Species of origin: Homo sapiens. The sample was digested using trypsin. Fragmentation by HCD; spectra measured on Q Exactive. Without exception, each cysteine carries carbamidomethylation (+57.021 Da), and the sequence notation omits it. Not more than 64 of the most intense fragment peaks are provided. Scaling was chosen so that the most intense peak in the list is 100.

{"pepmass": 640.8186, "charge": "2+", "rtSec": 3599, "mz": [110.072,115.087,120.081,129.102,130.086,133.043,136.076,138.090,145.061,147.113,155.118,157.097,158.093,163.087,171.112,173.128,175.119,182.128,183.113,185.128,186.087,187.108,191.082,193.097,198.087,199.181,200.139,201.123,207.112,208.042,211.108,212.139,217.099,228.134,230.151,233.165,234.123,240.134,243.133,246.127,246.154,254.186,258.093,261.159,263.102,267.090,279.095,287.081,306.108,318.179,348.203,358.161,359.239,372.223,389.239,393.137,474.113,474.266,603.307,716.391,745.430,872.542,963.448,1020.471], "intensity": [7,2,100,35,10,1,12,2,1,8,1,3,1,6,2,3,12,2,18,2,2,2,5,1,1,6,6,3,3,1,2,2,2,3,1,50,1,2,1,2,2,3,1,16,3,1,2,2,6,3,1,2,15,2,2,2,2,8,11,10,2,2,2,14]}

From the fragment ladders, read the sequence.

Precursor neutral mass is 1279.623 Da (m/z 640.8186, charge state 2+).

y series, C-terminal end first, starting from the mass of water plus a proton (19.018):
y1 175.119: +156.101 = R
y2 246.154: +71.035 = A
y3 359.239: +113.085 = L/I
y4 474.266: +115.027 = D
y5 603.307: +129.041 = E
y6 716.391: +113.084 = L/I
y8 963.448: +247.057 = possibly C(+57.02) + S (order not shown)
y9 1020.471: +57.023 = G
Last y ion to whole peptide (MH+): 260.16 = possibly F + L/I (order not shown)

Take a proton (1.007) as the start and read the b series from the N-terminus:
b2 261.159: +260.152 = possibly F + L/I (order not shown)
b3 318.179: +57.020 = G

That gives [260.152 Da]G[247.057 Da]LEDLAR; these steps do not settle the rest. L = Leu or Ile.

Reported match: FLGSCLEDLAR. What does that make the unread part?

Gap 260.152 -> FL (260.152)
Gap 247.057 -> SC(+57.02) (247.063)
Calculated mass 1279.623 Da; observed 1279.623 Da.

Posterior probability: 99%
Peak assignments: 120.081 -> immonium F | 133.043 -> immonium C(cam) | 145.061 -> int(GS) | 158.093 -> y1-NH3 | 171.112 -> int(LG) | 175.119 -> y1 | 185.128 -> int(LA) | 233.165 -> a2 | 243.133 -> int(LE) | 246.154 -> y2 | 261.159 -> b2 | 318.179 -> b3 | 358.161 -> int(LED) | 359.239 -> y3 | 474.266 -> y4 | 603.307 -> y5 | 716.391 -> y6 | 963.448 -> y8 | 1020.471 -> y9